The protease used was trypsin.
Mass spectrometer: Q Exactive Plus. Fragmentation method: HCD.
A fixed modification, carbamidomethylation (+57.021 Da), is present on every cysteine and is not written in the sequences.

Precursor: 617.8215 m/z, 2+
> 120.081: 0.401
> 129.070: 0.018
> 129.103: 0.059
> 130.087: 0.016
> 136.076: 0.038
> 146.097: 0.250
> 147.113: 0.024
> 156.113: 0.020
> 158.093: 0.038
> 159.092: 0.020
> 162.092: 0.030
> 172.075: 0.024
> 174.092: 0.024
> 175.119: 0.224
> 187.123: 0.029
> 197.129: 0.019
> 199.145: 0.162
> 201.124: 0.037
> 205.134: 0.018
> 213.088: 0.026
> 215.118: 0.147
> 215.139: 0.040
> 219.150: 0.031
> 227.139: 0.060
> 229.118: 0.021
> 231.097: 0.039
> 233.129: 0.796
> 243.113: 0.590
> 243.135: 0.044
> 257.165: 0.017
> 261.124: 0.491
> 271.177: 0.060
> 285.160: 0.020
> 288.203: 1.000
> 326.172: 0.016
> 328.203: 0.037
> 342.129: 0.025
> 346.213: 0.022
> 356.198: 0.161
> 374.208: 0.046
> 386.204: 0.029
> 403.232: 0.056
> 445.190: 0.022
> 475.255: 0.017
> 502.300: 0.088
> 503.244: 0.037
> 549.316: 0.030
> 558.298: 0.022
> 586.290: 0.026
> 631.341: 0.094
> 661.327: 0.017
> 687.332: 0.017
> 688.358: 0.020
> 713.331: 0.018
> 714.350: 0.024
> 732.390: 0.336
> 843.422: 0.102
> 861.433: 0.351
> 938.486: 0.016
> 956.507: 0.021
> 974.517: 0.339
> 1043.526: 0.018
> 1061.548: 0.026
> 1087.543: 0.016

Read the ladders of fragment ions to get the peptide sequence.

The neutral mass calculated from the precursor m/z 617.8215 and charge 2+ is 1233.628 Da.

The y series is read from the C-terminus and starts from water plus a proton (19.018):
y1 175.119: +156.101 = R
y2 288.203: +113.084 = L/I
y3 403.232: +115.029 = D
y4 502.300: +99.068 = V
y5 631.341: +129.041 = E
y6 732.390: +101.049 = T
y7 861.433: +129.043 = E
y8 974.517: +113.084 = L/I
y9 1061.548: +87.031 = S
What is left from the last y ion to MH+: 173.09 = F with the terminal +26.02

b series from the N-terminal end, starting value H+ (1.007):
b1 174.092: +173.085 = F with the terminal +26.02
b2 261.124: +87.032 = S
b3 374.208: +113.084 = L/I

Peptide: (+26.02)-FSLETEVDLR | calculated mass: 1233.624 Da. Note that the steps do not separate L from I.

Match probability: 0.85
Marked peaks: 175.119 y1 | 288.203 y2 | 403.232 y3 | 502.300 y4 | 631.341 y5 | 732.390 y6 | 861.433 y7 | 974.517 y8 | 1061.548 y9 | 174.092 b1 | 261.124 b2 | 374.208 b3 | 158.093 y1-NH3 | 271.177 y2-NH3 | 386.204 y3-NH3 | 843.422 y7-H2O | 956.507 y8-H2O | 243.113 b2-H2O | 356.198 b3-H2O | 586.290 b5-H2O | 146.097 a1 | 233.129 a2 | 346.213 a3 | 201.124 internal SL | 213.088 internal ET-H2O | 215.139 internal LE-CO | 229.118 internal EV | 231.097 internal ET | 243.135 internal LE | 120.081 immonium F